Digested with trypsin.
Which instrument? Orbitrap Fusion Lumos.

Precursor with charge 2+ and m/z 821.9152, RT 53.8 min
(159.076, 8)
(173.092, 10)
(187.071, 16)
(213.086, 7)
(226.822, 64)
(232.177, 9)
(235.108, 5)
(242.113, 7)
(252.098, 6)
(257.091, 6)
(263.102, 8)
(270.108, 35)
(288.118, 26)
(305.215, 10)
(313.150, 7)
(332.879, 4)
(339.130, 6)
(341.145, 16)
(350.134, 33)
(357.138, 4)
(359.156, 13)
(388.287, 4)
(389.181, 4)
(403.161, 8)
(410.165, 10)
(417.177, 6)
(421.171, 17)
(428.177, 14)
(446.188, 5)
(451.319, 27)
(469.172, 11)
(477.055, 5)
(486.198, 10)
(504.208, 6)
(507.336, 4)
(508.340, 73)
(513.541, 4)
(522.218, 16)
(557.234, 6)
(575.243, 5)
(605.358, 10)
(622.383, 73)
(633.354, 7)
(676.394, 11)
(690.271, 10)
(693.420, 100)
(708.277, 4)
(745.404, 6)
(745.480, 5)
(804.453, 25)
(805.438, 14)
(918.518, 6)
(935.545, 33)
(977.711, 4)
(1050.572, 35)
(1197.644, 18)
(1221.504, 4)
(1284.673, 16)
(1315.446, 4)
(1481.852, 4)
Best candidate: GETASFDIEANGK[+304.2071] (99%)
Modified residues: a TMTpro tag on K13
Molecular formula: C64[13C]7H112N16[15N]2O26
Theoretical neutral mass: 1641.8171 Da
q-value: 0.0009
Order not fixed by the main ion series: G1-E2, I8-E9
What each peak is: 159.08: a2 | 173.09: internal TA | 187.07: b2 | 235.11: internal SF | 263.10: internal FD | 270.11: b3-H2O | 288.12: b3 | 305.22: tag ion | 341.15: b4-H2O | 350.13: internal SFD | 359.16: b4 | 421.17: internal ASFD | 428.18: b5-H2O | 446.19: b5 | 451.32: y1 | 508.34: y2 | 575.24: b6-H2O | 605.36: y3-NH3 | 622.38: y3 | 676.39: y4-NH3 | 690.27: b7-H2O | 693.42: y4 | 708.28: b7 | 804.45: y5-H2O | 805.44: y5-NH3 | 918.52: y6-NH3 | 935.55: y6 | 1050.57: y7 | 1197.64: y8 | 1284.67: y9